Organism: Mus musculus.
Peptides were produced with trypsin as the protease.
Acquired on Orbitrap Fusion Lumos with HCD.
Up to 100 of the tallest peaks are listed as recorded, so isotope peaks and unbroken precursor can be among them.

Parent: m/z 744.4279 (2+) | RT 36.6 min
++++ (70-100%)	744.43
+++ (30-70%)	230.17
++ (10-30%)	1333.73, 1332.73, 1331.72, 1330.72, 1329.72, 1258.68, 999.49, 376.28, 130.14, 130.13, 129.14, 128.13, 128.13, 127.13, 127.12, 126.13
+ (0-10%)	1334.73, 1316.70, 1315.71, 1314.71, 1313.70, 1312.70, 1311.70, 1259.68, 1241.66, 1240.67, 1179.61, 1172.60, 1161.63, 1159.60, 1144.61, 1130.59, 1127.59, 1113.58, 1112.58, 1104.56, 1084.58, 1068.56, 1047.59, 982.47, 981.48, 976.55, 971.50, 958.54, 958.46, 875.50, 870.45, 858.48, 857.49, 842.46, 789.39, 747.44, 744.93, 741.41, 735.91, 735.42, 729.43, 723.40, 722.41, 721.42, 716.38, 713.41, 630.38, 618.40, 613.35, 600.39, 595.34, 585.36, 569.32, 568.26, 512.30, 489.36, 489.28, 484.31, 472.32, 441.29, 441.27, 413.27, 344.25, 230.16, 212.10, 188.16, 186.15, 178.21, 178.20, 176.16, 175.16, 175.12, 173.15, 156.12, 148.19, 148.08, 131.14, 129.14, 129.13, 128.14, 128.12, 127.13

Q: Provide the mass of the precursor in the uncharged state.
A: 1486.841 Da. Working: subtract the proton mass 1.00728 from the m/z, then multiply by 2.

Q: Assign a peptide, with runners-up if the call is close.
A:
* [TMT6plex]-PNATQEELK[TMT6plex]	99%

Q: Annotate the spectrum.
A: 126.13 is tag reporter; 127.12 is tag reporter; 127.13 is tag reporter; 127.13 is tag reporter; 128.12 is tag reporter; 128.13 is tag reporter; 128.13 is tag reporter; 128.14 is tag reporter; 129.13 is tag reporter; 129.14 is tag reporter; 129.14 is tag reporter; 130.13 is tag reporter; 130.14 is tag reporter; 131.14 is tag reporter; 230.17 is tag ion; 376.28 is y1; 413.27 is a2; 441.27 is b2; 484.31 is a3; 489.36 is y2; 512.30 is b3; 585.36 is a4; 595.34 is b4-H2O; 600.39 is y3-H2O; 613.35 is b4; 618.40 is y3; 713.41 is a5; 723.40 is b5-H2O; 729.43 is y4-H2O; 735.42 is precursor-H2O++; 735.91 is precursor-NH3++; 741.41 is b5; 744.43 is precursor++; 744.93 is precursor++ M+1; 747.44 is y4; 842.46 is a6; 857.49 is y5-H2O; 858.48 is y5-NH3; 870.45 is b6; 875.50 is y5; 958.54 is y6-H2O; 971.50 is a7; 976.55 is y6; 981.48 is b7-H2O; 982.47 is b7-NH3; 999.49 is b7; 1047.59 is y7; 1084.58 is a8; 1112.58 is b8; 1113.58 is b8 M+1; 1144.61 is y8-NH3; 1161.63 is y8